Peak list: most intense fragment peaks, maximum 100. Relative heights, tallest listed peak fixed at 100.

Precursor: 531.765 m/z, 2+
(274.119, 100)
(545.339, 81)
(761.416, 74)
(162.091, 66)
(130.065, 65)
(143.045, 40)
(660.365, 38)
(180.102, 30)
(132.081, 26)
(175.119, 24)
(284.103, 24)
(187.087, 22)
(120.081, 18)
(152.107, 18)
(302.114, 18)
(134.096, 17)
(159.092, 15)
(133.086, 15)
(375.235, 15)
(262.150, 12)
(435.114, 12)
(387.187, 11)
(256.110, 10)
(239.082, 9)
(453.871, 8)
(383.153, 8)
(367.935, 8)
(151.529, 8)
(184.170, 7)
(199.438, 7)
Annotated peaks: y1 (175.119) | y2 (262.150) | y3 (375.235) | y5 (545.339) | y6 (660.365) | y7 (761.416) | b2 (302.114) | b2-H2O (284.103) | a2 (274.119) | internal TDGL (387.187) | imm(W) (159.092)
Peptide call: DWTDGLLSR (firm)
Modifications: none; Calculated mass: 1061.5142 Da; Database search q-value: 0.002; Protein match: Dynein-1, subspecies f (PTSG_10214, F2UQM7); Location: 2588-2596; Organism: Salpingoeca rosetta; Precursor neutral mass: 1061.515 Da

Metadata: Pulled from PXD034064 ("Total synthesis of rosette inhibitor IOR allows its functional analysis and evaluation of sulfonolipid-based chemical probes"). The peptides result from digestion with trypsin.